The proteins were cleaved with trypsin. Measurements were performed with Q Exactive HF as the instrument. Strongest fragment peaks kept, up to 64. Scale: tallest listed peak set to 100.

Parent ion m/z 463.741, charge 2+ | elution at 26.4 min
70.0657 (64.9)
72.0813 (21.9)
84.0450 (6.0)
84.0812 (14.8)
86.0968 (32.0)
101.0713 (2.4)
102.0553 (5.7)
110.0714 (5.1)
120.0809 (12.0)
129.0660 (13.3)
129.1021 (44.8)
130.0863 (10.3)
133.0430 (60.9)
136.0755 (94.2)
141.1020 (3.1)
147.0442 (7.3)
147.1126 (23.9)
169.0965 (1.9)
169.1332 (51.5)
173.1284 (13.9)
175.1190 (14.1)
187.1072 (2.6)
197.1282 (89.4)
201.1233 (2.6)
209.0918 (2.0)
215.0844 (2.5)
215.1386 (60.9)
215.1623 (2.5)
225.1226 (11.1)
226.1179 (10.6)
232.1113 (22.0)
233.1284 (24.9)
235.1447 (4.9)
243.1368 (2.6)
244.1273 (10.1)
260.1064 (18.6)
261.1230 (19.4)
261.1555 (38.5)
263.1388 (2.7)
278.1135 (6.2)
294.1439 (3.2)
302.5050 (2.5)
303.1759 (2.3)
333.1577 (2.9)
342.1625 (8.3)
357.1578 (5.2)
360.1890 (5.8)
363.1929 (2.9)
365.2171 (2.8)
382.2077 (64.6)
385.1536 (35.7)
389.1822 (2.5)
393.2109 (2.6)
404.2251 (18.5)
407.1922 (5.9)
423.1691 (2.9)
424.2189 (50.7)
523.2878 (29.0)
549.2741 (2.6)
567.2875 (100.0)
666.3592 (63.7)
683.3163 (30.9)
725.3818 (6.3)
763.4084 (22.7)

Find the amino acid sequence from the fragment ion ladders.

The precursor at m/z 463.741 with charge 2+ has a neutral mass of 925.467 Da.

Beginning at water plus a proton (19.018), read the y ions from the C-terminus:
y1 175.1190: +156.1012 = R
y2 303.1759: +128.0569 = Q
y3 404.2251: +101.0492 = T
y4 567.2875: +163.0624 = Y
y5 666.3592: +99.0717 = V
y6 763.4084: +97.0492 = P
Intact peptide (MH+) less the final y ion: 163.07 = Y

Beginning at a proton (1.007), read the b ions from the N-terminus:
b2 261.1230: +260.1157 = a mass that would fit L/I + M(+15.99), or P + Y
b3 360.1890: +99.0660 = V

The matching sequence is YPVYTQR, which has a calculated mass of 925.466 Da.

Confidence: secure
Peak assignments: 175.1190 [y1]; 303.1759 [y2]; 404.2251 [y3]; 567.2875 [y4]; 666.3592 [y5]; 763.4084 [y6]; 382.2077 [y6^2+]; 261.1230 [b2]; 360.1890 [b3]; 549.2741 [y4-H2O]; 233.1284 [a2]; 70.0657 [immonium P]; 72.0813 [immonium V]; 84.0450 [immonium Q-NH3]; 101.0713 [immonium Q]; 136.0755 [immonium Y]